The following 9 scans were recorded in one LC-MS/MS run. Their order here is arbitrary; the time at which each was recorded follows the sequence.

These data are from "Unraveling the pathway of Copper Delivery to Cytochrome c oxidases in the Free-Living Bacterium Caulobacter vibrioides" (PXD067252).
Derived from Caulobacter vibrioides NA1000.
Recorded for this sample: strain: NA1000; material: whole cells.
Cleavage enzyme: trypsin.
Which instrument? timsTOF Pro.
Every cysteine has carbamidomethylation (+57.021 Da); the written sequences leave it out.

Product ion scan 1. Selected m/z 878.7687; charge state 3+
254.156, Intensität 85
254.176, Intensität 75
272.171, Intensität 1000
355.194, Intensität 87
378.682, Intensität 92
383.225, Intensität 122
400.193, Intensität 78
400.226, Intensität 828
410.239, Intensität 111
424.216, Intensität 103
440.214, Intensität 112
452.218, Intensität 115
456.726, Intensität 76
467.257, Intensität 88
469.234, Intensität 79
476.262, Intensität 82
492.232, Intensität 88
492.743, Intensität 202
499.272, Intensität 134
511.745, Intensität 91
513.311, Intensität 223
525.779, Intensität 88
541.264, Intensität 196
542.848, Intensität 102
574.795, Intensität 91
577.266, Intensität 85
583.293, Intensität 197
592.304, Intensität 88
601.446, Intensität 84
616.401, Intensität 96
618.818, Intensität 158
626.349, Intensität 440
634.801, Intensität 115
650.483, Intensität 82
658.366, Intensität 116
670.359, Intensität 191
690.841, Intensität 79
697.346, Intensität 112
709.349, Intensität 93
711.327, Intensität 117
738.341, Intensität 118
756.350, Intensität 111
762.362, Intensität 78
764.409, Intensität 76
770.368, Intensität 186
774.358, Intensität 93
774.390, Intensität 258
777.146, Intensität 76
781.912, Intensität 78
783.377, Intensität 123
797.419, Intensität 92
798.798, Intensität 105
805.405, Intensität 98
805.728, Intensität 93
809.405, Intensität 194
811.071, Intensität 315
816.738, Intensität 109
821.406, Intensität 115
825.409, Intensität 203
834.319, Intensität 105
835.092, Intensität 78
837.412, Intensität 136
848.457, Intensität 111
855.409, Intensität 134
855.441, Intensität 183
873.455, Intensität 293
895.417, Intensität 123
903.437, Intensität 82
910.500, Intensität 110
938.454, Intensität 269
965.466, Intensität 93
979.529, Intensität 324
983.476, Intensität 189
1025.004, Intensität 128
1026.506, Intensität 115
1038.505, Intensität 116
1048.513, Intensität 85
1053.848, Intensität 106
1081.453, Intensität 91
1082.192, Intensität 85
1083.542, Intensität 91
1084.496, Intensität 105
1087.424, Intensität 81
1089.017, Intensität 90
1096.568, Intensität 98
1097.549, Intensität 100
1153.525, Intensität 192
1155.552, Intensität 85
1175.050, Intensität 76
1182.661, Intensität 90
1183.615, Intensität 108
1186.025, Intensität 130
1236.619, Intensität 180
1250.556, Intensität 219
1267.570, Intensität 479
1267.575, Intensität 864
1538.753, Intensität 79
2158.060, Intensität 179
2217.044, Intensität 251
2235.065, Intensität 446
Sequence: DAPVGTNTVGAISAINDTYM[Oxidation]NLQPR [secure]
Matched peaks: 272.171 -> y2; 400.226 -> y3; 513.311 -> y4; 774.390 -> y6; 469.234 -> y7^2; 1038.505 -> y8; 1153.525 -> y9; 577.266 -> y9^2; 1267.575 -> y10; 690.841 -> y11^2; 1538.753 -> y13; 816.738 -> y23^3; 440.214 -> b5; 541.264 -> b6; 756.350 -> b8; 855.409 -> b9; 983.476 -> b11; 1096.568 -> b12; 1183.615 -> b13; 2235.065 -> b22; 873.455 -> y7-64; 1250.556 -> y10-17; 1089.017 -> y20-18^2; 738.341 -> b8-18; 837.412 -> b9-18; 895.417 -> b10-17; 965.466 -> b11-18; 1236.619 -> b14-18; 2217.044 -> b22-18
Eluted at 41.6 min

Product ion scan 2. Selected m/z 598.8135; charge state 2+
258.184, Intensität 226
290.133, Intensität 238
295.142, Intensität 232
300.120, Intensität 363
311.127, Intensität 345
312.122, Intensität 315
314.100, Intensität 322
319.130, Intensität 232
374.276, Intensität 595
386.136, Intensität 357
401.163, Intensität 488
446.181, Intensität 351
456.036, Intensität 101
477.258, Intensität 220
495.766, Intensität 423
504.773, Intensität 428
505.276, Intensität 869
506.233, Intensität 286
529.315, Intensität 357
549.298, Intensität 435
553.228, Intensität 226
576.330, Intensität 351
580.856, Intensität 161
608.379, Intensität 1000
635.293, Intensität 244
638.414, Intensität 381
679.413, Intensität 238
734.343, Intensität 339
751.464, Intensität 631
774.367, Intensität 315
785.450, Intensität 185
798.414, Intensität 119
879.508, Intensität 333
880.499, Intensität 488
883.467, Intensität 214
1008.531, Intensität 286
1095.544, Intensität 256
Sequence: TSEEAAAYVKK [secure]
Matched peaks: 374.276 -> y3; 608.379 -> y5; 679.413 -> y6; 879.508 -> y8; 1008.531 -> y9; 504.773 -> y9^2; 258.184 -> y2-17; 495.766 -> y9-18^2; 300.120 -> b3-18; 290.133 -> a3
Eluted at 16.1 min

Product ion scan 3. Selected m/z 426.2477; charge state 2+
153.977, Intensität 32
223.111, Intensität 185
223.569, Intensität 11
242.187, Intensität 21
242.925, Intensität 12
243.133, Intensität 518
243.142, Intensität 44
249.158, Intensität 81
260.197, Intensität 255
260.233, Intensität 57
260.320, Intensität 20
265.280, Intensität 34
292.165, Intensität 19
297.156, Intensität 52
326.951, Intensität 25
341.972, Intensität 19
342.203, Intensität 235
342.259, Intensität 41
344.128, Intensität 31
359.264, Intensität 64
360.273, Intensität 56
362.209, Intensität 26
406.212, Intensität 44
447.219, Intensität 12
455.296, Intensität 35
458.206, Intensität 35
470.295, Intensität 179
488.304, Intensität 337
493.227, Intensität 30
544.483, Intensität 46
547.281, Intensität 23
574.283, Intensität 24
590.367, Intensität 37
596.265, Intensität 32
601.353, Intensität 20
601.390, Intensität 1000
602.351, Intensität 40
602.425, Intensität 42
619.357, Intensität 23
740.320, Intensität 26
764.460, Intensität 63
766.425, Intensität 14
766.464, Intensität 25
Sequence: SYIEVLK [secure]
Matched peaks: 260.197 -> y2; 359.264 -> y3; 488.304 -> y4; 601.390 -> y5; 764.460 -> y6; 493.227 -> b4; 242.187 -> y2-18; 470.295 -> y4-18; 574.283 -> b5-18; 223.111 -> a2; 243.133 -> internal-IE; 342.203 -> internal-IEV
Eluted at 31.7 min

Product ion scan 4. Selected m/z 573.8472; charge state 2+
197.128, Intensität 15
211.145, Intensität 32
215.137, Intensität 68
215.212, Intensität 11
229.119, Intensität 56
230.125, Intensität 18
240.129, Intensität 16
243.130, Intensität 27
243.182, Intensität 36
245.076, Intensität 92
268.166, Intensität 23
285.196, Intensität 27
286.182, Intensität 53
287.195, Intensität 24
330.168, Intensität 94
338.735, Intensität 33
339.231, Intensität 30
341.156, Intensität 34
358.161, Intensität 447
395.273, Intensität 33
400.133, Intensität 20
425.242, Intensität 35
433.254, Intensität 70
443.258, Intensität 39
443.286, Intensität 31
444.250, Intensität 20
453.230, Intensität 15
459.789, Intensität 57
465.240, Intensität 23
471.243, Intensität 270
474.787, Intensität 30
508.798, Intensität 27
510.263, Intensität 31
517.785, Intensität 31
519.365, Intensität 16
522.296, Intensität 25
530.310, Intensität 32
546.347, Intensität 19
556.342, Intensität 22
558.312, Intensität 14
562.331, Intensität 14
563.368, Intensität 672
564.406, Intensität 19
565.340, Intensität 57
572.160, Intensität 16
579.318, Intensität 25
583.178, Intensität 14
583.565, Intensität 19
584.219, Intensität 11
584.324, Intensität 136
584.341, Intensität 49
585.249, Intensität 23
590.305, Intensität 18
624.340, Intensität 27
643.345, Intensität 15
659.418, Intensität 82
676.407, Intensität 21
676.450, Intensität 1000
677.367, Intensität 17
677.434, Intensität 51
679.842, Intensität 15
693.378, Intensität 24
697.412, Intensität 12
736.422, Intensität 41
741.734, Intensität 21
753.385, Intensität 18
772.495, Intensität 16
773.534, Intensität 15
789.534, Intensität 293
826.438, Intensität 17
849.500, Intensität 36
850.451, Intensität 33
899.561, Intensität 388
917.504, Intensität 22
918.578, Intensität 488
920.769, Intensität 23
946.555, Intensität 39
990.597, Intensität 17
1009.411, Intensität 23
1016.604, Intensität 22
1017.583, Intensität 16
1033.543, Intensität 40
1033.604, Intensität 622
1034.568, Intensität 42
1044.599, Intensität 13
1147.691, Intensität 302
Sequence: IDEIILFKR [secure]
Matched peaks: 563.368 -> y4; 676.450 -> y5; 338.735 -> y5^2; 789.534 -> y6; 395.273 -> y6^2; 918.578 -> y7; 459.789 -> y7^2; 1033.604 -> y8; 229.119 -> b2; 358.161 -> b3; 471.243 -> b4; 584.324 -> b5; 697.412 -> b6; 286.182 -> y2-17; 433.254 -> y3-17; 546.347 -> y4-17; 659.418 -> y5-17; 772.495 -> y6-17; 508.798 -> y8-17^2; 453.230 -> b4-18; 330.168 -> a3; 565.340 -> p-17^2; 245.076 -> internal-DE
Eluted at 36.4 min

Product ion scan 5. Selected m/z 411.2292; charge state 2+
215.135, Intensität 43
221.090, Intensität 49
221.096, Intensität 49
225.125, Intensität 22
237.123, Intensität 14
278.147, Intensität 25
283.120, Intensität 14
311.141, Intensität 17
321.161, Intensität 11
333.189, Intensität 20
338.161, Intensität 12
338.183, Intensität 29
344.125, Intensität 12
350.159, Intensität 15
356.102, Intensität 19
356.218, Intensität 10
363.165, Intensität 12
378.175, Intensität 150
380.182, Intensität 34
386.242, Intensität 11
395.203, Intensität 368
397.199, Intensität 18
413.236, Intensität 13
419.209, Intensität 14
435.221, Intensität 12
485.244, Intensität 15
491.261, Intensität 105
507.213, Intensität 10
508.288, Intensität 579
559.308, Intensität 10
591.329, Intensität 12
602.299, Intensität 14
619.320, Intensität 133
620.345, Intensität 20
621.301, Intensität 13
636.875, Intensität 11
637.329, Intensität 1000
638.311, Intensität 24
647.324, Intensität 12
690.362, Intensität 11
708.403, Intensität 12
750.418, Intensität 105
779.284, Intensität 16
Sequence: ALEIGYR [secure]
Matched peaks: 338.183 -> y2; 395.203 -> y3; 508.288 -> y4; 637.329 -> y5; 750.418 -> y6; 378.175 -> y3-17; 491.261 -> y4-17; 619.320 -> y5-18; 221.090 -> internal-GY; 356.218 -> internal-LEI
Eluted at 27.4 min

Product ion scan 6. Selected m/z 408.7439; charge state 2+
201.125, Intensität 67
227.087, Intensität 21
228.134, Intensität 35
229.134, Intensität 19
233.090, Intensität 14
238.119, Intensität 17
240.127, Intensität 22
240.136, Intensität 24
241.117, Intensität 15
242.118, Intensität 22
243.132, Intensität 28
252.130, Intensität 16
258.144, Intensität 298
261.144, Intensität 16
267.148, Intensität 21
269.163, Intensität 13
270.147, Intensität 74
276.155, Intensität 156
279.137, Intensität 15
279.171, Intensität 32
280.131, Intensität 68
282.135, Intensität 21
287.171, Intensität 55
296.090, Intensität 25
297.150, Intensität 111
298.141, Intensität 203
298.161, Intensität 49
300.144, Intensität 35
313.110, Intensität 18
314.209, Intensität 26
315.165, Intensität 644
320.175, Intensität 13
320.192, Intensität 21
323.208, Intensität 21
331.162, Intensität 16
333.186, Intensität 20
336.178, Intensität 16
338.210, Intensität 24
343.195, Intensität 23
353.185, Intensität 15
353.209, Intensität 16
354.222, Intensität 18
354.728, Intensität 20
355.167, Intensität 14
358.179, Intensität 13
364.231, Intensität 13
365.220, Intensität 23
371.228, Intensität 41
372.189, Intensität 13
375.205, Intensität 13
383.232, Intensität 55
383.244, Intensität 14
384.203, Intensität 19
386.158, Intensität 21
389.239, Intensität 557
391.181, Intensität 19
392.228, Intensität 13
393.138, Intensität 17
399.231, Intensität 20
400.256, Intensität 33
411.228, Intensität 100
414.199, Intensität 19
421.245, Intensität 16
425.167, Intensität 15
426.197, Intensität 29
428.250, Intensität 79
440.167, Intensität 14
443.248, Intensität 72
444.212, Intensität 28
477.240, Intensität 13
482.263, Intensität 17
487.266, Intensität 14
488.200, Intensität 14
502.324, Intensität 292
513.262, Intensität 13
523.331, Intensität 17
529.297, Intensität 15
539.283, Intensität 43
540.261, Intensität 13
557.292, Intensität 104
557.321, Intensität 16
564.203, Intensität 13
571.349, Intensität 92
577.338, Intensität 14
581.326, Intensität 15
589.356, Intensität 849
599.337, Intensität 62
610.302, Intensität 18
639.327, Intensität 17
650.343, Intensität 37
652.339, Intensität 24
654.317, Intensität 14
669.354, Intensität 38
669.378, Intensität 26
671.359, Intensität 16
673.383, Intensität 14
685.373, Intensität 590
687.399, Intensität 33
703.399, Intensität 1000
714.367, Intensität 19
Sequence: INSLLEK [secure]
Matched peaks: 276.155 -> y2; 389.239 -> y3; 502.324 -> y4; 589.356 -> y5; 703.399 -> y6; 228.134 -> b2; 315.165 -> b3; 428.250 -> b4; 258.144 -> y2-18; 371.228 -> y3-18; 571.349 -> y5-18; 343.195 -> y6-18^2; 298.141 -> b3-17; 287.171 -> a3; 400.256 -> a4; 201.125 -> internal-SL; 243.132 -> internal-LE; 314.209 -> internal-SLL; 443.248 -> internal-SLLE
Eluted at 24.9 min

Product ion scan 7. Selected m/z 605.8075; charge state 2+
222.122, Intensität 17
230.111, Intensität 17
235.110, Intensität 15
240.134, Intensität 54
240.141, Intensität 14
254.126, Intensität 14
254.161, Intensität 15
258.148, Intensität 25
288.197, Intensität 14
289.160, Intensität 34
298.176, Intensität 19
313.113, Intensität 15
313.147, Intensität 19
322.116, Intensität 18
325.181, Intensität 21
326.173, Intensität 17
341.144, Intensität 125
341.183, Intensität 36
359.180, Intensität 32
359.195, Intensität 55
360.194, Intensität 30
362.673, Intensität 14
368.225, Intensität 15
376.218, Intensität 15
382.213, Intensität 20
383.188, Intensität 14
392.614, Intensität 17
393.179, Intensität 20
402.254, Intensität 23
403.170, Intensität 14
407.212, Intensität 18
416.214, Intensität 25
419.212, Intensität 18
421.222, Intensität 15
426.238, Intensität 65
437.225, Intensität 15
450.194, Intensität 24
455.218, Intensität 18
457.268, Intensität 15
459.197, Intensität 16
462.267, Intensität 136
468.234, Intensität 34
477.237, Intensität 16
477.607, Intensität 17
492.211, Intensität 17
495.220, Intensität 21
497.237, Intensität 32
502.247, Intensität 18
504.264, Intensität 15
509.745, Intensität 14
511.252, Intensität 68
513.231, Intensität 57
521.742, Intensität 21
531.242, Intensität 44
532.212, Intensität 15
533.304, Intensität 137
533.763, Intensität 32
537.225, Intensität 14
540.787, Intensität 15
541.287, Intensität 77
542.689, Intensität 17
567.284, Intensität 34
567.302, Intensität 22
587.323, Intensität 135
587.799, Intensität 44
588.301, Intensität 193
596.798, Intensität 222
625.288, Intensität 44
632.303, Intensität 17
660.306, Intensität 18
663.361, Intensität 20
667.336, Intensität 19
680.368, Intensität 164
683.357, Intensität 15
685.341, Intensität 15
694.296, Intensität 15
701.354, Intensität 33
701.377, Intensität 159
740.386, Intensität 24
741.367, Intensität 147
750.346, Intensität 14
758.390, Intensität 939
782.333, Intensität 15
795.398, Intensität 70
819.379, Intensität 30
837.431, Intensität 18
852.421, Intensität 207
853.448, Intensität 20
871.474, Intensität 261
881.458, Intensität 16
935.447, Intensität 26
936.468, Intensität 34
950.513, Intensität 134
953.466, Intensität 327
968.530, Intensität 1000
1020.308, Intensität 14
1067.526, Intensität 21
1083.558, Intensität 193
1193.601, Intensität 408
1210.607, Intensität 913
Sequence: EKTGDFASSLR [secure]
Matched peaks: 462.267 -> y4; 533.304 -> y5; 680.368 -> y6; 795.398 -> y7; 852.421 -> y8; 953.466 -> y9; 477.237 -> y9^2; 541.287 -> y10^2; 258.148 -> b2; 359.195 -> b3; 416.214 -> b4; 531.242 -> b5; 935.447 -> y9-18; 468.234 -> y9-18^2; 240.134 -> b2-18; 341.183 -> b3-18; 513.231 -> b5-18; 660.306 -> b6-18; 509.745 -> b10-18^2; 596.798 -> p-18^2; 1210.607 -> p; 393.179 -> internal-FASS
Probably mixed in: GADPIGNGQLNR (2+), giving 289.160 -> y2; 341.144 -> b4; 511.252 -> b6; 587.323 -> y5; 758.390 -> y7; 871.474 -> y8; 968.530 -> y9; 1083.558 -> y10
Eluted at 22.8 min

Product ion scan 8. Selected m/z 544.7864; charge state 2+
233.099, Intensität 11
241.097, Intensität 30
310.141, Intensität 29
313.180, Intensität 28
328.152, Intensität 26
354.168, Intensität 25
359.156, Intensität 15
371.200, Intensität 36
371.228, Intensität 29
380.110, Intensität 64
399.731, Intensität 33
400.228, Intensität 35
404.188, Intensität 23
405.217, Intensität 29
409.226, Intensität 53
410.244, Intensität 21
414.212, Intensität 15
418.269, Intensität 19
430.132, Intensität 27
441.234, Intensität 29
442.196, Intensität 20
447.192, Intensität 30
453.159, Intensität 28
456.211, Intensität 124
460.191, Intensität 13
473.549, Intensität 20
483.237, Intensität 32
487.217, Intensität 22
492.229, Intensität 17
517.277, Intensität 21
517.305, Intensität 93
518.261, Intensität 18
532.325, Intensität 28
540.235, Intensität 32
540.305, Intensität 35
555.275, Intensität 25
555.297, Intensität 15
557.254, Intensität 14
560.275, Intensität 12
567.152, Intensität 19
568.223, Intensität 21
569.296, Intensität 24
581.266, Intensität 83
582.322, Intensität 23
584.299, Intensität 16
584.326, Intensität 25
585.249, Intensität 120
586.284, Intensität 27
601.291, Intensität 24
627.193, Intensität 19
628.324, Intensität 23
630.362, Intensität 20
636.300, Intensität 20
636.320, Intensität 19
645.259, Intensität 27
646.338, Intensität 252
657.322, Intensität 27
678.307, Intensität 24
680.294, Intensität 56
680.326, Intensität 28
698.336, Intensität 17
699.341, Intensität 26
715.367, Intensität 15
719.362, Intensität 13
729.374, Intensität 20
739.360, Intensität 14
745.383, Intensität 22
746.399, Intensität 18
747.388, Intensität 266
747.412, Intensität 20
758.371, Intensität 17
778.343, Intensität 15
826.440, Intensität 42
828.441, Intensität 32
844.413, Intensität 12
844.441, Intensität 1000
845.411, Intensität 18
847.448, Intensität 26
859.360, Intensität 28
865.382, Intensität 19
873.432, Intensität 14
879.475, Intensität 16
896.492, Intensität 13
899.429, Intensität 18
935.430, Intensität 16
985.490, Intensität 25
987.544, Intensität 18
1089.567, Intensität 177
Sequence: MIPTEQELK [secure]
Matched peaks: 517.305 -> y4; 646.338 -> y5; 747.388 -> y6; 844.441 -> y7; 371.228 -> y3-18; 628.324 -> y5-18; 729.374 -> y6-18; 826.440 -> y7-18; 414.212 -> y7-17^2; 310.141 -> internal-PTE-18; 328.152 -> internal-PTE; 359.156 -> internal-TEQ; 441.234 -> internal-IPTE; 456.211 -> internal-PTEQ; 585.249 -> internal-PTEQE; 698.336 -> internal-PTEQEL
Eluted at 26.3 min

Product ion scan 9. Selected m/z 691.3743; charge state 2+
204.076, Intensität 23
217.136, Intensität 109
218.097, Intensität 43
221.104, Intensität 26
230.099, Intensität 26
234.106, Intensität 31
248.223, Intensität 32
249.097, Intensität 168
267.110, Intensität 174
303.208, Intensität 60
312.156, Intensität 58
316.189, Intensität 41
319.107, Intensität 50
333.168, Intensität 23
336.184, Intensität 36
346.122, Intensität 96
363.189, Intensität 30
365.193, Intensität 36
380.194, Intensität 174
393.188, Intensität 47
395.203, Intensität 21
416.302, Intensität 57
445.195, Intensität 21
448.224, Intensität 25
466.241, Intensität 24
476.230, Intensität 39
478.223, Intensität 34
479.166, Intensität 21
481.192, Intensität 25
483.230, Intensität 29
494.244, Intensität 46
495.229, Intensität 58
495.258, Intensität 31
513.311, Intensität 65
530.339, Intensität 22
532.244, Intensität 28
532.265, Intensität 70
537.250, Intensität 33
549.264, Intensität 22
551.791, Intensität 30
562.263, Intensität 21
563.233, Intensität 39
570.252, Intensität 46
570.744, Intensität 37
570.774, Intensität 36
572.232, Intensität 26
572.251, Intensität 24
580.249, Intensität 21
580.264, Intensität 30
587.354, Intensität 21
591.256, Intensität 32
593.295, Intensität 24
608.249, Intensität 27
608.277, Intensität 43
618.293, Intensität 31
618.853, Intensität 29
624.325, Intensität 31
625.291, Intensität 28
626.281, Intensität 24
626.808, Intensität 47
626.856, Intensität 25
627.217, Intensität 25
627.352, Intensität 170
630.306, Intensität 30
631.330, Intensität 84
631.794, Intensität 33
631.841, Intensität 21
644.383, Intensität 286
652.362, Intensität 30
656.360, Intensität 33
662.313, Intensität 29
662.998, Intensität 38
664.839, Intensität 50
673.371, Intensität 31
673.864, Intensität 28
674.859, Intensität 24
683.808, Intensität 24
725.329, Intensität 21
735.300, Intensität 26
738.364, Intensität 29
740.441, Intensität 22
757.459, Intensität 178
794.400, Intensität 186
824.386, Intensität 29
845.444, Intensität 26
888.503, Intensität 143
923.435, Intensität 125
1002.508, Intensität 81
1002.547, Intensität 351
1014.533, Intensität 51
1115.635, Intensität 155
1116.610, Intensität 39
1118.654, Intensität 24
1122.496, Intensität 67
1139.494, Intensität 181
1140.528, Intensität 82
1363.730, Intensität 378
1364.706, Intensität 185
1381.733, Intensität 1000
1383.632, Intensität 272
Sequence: EHLNMLNNLKR [secure]
Matched peaks: 303.208 -> y2; 416.302 -> y3; 530.339 -> y4; 644.383 -> y5; 757.459 -> y6; 888.503 -> y7; 1002.547 -> y8; 1115.635 -> y9; 626.856 -> y10^2; 267.110 -> b2; 380.194 -> b3; 494.244 -> b4; 738.364 -> b6; 513.311 -> y4-17; 627.352 -> y5-17; 740.441 -> y6-17; 249.097 -> b2-18; 476.230 -> b4-18; 608.249 -> b5-17; 466.241 -> a4; 1381.733 -> p; 365.193 -> internal-HLN
Probably mixed in: MISEEYVHYGR (2+), giving 395.203 -> y3; 532.265 -> y4; 631.330 -> y5; 923.435 -> y7
Eluted at 26.3 min